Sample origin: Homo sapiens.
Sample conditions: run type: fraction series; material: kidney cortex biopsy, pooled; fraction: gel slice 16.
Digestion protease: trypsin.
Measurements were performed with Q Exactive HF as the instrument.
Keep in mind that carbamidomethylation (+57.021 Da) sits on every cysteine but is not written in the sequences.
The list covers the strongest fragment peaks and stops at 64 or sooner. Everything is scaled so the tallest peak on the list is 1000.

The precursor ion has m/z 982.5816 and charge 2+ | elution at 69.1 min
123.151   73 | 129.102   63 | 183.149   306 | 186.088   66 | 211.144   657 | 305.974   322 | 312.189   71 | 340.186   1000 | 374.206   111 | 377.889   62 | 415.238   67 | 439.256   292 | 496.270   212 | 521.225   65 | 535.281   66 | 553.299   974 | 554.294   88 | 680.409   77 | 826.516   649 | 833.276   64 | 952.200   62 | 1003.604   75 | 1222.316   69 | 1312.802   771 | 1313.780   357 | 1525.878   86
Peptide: (+26)-IAEVGGVPYLLPLVNQKK
Match confidence: weak
Ions assigned:
y1-H2O 129.102
a2 183.149
b2 211.144
a3 312.189
b3 340.186
PYL internal 374.206
b4 439.256
b6 553.299
PLVNQK internal 680.409
y7 826.516
y11 1312.802